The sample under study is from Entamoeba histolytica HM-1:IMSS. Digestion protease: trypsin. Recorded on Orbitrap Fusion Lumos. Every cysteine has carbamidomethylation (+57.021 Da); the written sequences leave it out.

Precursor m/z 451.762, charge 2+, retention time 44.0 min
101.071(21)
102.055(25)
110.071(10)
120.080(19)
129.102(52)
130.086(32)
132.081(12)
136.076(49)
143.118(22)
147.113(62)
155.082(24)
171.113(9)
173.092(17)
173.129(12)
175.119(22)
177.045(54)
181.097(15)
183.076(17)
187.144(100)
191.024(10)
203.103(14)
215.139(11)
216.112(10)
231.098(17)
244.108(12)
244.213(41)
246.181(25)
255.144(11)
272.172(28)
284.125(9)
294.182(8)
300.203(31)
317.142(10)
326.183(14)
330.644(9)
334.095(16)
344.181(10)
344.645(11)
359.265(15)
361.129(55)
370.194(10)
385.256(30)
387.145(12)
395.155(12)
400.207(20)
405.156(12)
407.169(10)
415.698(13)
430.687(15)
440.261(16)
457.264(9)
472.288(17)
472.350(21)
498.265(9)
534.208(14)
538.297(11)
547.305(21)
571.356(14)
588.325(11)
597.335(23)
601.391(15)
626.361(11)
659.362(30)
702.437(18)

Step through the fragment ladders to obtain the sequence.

The neutral mass of the precursor (m/z 451.762, 2+) is 901.509 Da.

From the C-terminus, the y series, with water plus one proton (19.018) as its origin:
y1 147.113: +128.095 = K
y2 246.181: +99.068 = V
y3 359.265: +113.084 = L/I
y4 472.350: +113.085 = L/I
y5 601.391: +129.041 = E
y6 702.437: +101.046 = T
Taking the last y ion from MH+ leaves 200.08 = a mass that would fit A + E

Combined: [200.08]TELLVK. These steps give only the mass of each gap. Read L as L or I.

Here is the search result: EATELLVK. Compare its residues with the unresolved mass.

Gap 200.08 -> EA (200.080)
Peptide mass: 901.512 Da (calculated).

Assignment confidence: 0.99
Peaks accounted for:
ion	m/z
a1	102.055
y1-H2O	129.102
y1-NH3	130.086
y1	147.113
a2	173.092
b2-H2O	183.076
y2	246.181
b3-H2O	284.125
y3	359.265
y4	472.350
y5	601.391
y6	702.437